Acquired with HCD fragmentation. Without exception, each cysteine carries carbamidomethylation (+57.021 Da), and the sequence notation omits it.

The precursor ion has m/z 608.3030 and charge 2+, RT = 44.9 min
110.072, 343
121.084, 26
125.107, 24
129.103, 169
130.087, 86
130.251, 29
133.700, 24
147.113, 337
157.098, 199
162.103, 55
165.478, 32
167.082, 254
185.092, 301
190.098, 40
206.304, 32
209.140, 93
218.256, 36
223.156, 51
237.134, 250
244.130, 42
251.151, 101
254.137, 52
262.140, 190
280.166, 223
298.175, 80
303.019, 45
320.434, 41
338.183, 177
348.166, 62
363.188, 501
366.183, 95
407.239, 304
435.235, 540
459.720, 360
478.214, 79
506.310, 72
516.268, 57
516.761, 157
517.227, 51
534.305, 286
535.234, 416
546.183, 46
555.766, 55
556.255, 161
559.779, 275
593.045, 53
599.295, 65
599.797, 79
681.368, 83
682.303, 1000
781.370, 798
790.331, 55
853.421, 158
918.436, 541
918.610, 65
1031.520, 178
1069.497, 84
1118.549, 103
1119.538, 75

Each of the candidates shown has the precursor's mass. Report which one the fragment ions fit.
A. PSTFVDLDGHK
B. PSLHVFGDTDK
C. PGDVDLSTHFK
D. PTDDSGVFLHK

B fits best. Count the b and y ions that match: 7 for A, 19 for B, 4 for C and 4 for D.

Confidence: 99%
Assignments: 110.072 imm H | 129.103 y1-H2O+ | 130.087 y1-NH3+ | 147.113 y1+ | 157.098 a2+ | 167.082 b2-H2O+ | 185.092 b2+ | 209.140 internal HV-CO | 223.156 internal LH-CO | 237.134 internal HV | 244.130 y2-H2O+ | 251.151 internal LH | 262.140 y2+ | 280.166 b3-H2O+ | 298.175 b3+ | 338.183 internal SLH | 363.188 y3+ | 407.239 a4+ | 435.235 b4+ | 459.720 y8++ | 478.214 y4+ | 506.310 a5+ | 517.227 y5-H2O+ | 534.305 b5+ | 535.234 y5+ | 559.779 y10++ | 599.295 precursor-H2O++ | 599.797 precursor-NH3++ | 681.368 b6+ | 682.303 y6+ | 781.370 y7+ | 853.421 b8+ | 918.436 y8+ | 1031.520 y9+ | 1069.497 b10+ | 1118.549 y10+